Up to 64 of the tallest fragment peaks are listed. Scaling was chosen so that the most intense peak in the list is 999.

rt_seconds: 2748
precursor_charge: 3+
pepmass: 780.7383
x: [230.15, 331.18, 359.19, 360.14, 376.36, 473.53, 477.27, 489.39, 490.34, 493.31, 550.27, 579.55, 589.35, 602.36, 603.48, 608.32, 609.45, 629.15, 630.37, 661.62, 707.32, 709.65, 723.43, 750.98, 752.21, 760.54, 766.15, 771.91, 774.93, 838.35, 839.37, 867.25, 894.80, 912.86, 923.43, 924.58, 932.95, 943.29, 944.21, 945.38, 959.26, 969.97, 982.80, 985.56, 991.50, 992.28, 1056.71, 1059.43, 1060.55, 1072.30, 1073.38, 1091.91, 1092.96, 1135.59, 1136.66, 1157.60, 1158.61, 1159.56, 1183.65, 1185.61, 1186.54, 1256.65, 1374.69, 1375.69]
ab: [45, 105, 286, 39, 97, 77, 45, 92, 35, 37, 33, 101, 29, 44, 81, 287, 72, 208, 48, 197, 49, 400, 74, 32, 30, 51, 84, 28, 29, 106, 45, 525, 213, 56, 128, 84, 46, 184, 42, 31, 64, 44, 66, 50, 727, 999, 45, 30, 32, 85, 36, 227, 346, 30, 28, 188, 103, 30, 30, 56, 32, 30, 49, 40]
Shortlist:
1. [TMT6plex]-EPPPGMFVVPDTVDMTK[TMT6plex] with a sodium ion in place of a proton (+21.982 Da) (unlocalised) (0.90)
Source protein: Ubiquitin-conjugating enzyme E2 Z (UBE2Z, Q9H832); Protein positions: 114-130; Neutral mass: 2339.193 Da
Peak assignments:
376.36	y1
477.27	y2
608.32	y3
723.43	y4
923.43	y6
1060.55	y7
1157.60	y8
579.55	y8^2+
1256.65	y9
629.15	y9^2+
894.80	y14^2+
943.29	y15^2+
991.50	y16^2+
359.19	b1
707.32	b5
838.35	b6
985.56	b7
1183.65	b9
709.65	b11^2+
867.25	b14^2+
750.98	b12-H2O^2+
331.18	a1
774.93	parent-H2O^3+
360.14	b1 iso1
609.45	y3 iso1
839.37	b6 iso1
924.58	y6 iso1
1158.61	y8 iso1

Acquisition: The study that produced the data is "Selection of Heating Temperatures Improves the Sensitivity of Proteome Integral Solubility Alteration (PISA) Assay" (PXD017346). Sample organism: Homo sapiens. Proteins were cut into peptides with trypsin. The peptide ions were fragmented by CID; the mass spectrometer was Orbitrap Fusion. MS2 resolution: low (0.5 m/z tolerance).